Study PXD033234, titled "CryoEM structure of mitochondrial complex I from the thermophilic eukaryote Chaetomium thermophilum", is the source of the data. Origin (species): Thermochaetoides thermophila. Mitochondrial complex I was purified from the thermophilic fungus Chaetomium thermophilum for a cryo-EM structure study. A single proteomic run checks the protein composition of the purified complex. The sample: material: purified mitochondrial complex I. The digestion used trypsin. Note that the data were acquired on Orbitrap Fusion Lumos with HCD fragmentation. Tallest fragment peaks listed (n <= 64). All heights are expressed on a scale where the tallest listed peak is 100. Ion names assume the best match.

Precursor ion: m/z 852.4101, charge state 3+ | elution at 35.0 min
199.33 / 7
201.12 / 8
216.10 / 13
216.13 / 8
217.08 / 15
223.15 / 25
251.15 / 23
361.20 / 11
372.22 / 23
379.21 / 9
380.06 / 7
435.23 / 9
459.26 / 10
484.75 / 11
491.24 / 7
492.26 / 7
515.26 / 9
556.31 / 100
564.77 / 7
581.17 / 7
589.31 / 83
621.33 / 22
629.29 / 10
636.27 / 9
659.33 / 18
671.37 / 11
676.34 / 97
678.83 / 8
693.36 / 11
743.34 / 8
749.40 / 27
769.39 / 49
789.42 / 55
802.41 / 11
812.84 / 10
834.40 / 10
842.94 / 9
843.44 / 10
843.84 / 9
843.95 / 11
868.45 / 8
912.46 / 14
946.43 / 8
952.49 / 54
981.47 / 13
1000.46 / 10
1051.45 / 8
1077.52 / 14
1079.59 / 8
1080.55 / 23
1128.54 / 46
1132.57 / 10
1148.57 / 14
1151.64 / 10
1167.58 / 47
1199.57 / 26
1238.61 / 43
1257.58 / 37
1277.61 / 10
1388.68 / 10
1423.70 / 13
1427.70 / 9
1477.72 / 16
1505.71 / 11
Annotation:
216.10: internal NT
217.08: internal SE
223.15: a2
251.15: b2
361.20: b3-18
379.21: b3
459.26: y4
491.24: b8-18^2
556.31: y5
564.77: b9^2
621.33: b5
629.29: b10^2
676.34: y6-17
678.83: b11^2
693.36: y6
749.40: b6
912.46: b7
981.47: b8-18
1000.46: b17^2
1128.54: b9
1199.57: y11
1257.58: b10
1427.70: b12
Ranking:
#1 HIQLEQYSEEVASNAYHPPNTK - very strong, 99%
PTMs: none
Mass error: -0.1 ppm
Species: Chaetomium thermophilum
Neutral mass: 2554.208 Da
Order taken from the database: H1-I2, L4-E5, S8-E9, S13-Y16, P19-K22
Probable co-eluting peptide: KSGVPTTMTTQNAASQYLSPGPYR (3+, m/z 852.42): b2 216.13, b4 372.22, y3 435.23, y4 492.26, y5 589.31, b7 671.37, y7 789.42, b8 802.41, y8 952.49, y9 1080.55, b11 1132.57, y10 1167.58, y11 1238.61, b14 1388.68, y13 1423.70